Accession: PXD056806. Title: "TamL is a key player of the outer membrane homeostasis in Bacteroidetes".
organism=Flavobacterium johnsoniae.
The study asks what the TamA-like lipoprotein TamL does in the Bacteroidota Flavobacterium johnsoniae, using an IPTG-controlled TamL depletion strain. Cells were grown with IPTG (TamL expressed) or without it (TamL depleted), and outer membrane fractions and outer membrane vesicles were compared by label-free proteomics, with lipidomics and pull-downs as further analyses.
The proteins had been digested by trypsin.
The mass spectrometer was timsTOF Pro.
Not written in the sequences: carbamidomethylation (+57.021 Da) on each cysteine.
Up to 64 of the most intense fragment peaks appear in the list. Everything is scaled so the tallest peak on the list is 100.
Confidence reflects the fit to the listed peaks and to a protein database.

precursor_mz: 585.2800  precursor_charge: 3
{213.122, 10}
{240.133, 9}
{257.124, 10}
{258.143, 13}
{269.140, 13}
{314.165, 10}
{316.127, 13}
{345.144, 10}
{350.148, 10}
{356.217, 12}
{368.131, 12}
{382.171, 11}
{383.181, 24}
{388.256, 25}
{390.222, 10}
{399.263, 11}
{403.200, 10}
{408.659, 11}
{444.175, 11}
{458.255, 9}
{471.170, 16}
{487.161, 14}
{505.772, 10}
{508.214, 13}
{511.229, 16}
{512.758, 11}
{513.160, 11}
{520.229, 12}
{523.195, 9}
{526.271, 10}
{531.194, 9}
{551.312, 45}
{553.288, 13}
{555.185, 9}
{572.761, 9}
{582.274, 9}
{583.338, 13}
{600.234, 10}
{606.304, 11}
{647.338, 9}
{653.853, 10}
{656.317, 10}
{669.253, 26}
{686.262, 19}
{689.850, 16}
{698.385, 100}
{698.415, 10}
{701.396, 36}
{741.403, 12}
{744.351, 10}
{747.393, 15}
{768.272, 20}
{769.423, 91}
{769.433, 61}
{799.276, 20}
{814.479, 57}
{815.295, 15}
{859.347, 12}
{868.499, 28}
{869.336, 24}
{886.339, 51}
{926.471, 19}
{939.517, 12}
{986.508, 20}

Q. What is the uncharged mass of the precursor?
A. Evaluating 3 × (m/z − 1.00728) gives 1752.818 Da.

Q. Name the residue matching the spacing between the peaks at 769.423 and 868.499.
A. The peaks are 99.076 apart, matching valine (V) with residue mass 99.068.

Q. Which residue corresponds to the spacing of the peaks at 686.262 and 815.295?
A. The separation is 129.033, consistent with glutamate (E) at residue mass 129.043.

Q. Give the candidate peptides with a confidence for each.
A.
#1 YFCQSEAVAFYLQK (0.99)

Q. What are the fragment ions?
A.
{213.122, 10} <unknown>
{240.133, 9} <unknown>
{257.124, 10} <unknown>
{258.143, 13} <y2-NH3>
{269.140, 13} <unknown>
{314.165, 10} <unknown>
{316.127, 13} <unknown>
{345.144, 10} <unknown>
{350.148, 10} <unknown>
{356.217, 12} <unknown>
{368.131, 12} <unknown>
{382.171, 11} <unknown>
{383.181, 24} <unknown>
{388.256, 25} <y3>
{390.222, 10} <unknown>
{399.263, 11} <unknown>
{403.200, 10} <unknown>
{408.659, 11} <unknown>
{444.175, 11} <unknown>
{458.255, 9} <unknown>
{471.170, 16} <b3>
{487.161, 14} <unknown>
{505.772, 10} <unknown>
{508.214, 13} <unknown>
{511.229, 16} <unknown>
{512.758, 11} <unknown>
{513.160, 11} <unknown>
{520.229, 12} <unknown>
{523.195, 9} <internal FCQS>
{526.271, 10} <y9-NH3^2>
{531.194, 9} <unknown>
{551.312, 45} <y4>
{553.288, 13} <unknown>
{555.185, 9} <unknown>
{572.761, 9} <unknown>
{582.274, 9} <unknown>
{583.338, 13} <unknown>
{600.234, 10} <unknown>
{606.304, 11} <unknown>
{647.338, 9} <unknown>
{653.853, 10} <unknown>
{656.317, 10} <unknown>
{669.253, 26} <unknown>
{686.262, 19} <b5>
{689.850, 16} <unknown>
{698.385, 100} <y5>
{698.415, 10} <unknown>
{701.396, 36} <unknown>
{741.403, 12} <unknown>
{744.351, 10} <unknown>
{747.393, 15} <unknown>
{768.272, 20} <unknown>
{769.423, 91} <y6>
{769.433, 61} <unknown>
{799.276, 20} <unknown>
{814.479, 57} <unknown>
{815.295, 15} <b6>
{859.347, 12} <unknown>
{868.499, 28} <y7>
{869.336, 24} <unknown>
{886.339, 51} <b7>
{926.471, 19} <unknown>
{939.517, 12} <y8>
{986.508, 20} <unknown>

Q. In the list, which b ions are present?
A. b3, b5, b6 and b7.

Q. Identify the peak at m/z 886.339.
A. The signal at m/z 886.339 is annotated b7: the first 7 residues (YFCQSEA), charge 1+.

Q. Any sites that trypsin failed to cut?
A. Missed sites: 0.

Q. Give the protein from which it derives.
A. Uroporphyrinogen-III synthase (SAMN05444388_11178, A0A1M7EYF5), residues 88 to 101; it is shared, with other genes numbering 1.